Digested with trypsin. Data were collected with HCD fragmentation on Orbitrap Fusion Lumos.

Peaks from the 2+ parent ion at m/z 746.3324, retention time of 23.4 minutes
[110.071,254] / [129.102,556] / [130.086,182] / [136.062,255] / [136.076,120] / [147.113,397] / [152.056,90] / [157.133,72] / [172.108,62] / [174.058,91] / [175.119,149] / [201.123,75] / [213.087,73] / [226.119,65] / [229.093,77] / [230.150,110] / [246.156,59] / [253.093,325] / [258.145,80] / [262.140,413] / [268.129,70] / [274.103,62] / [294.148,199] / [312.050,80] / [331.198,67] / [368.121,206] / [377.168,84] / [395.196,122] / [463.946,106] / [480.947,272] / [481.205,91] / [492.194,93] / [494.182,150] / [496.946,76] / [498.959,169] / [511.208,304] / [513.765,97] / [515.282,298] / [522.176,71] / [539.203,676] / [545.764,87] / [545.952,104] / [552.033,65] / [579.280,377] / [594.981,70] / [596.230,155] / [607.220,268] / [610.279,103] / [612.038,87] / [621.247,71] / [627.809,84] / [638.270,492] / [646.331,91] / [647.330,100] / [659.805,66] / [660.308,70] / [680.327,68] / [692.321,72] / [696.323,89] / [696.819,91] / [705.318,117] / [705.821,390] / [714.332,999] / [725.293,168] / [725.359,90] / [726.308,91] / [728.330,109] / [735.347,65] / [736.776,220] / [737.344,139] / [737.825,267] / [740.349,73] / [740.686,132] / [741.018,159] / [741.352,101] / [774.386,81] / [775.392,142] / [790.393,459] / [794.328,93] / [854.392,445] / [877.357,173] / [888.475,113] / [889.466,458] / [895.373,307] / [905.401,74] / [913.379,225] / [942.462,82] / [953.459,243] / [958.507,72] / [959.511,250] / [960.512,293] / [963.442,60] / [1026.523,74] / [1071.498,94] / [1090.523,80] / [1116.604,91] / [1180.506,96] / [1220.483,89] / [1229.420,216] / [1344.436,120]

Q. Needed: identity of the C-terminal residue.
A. K, lysine.

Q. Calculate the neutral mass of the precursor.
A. 1490.650 Da, found by subtracting 1.00728 from the m/z and multiplying the difference by 2.

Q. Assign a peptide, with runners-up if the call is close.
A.
1. (+42.01)-MNNHVSSTPSTM(+15.99)K (99%)

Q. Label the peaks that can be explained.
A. [(110.07, "Imm-H"), (129.10, "y1-H2O"), (130.09, "y1-NH3"), (147.11, "y1"), (174.06, "b1"), (230.15, "y2-CH4SO"), (294.15, "y2"), (331.20, "y3-CH4SO"), (395.20, "y3"), (511.21, "a4"), (513.77, "y10-CH4SO++"), (515.28, "y5-CH4SO"), (522.18, "b4-NH3"), (539.20, "b4"), (545.76, "y10++"), (579.28, "y5"), (610.28, "a5"), (621.25, "b5-NH3"), (627.81, "y12-CH4SO++"), (638.27, "b5"), (659.81, "y12++"), (660.31, "y12++ iso1"), (680.33, "y6"), (714.33, "parent-CH4SO++"), (737.83, "parent-NH3++"), (790.39, "y8-CH4SO"), (794.33, "b7-H2O"), (854.39, "y8"), (889.47, "y9-CH4SO"), (895.37, "b8-H2O"), (913.38, "b8"), (953.46, "y9"), (1026.52, "y10-CH4SO"), (1090.52, "y10"), (1180.51, "b11-H2O")]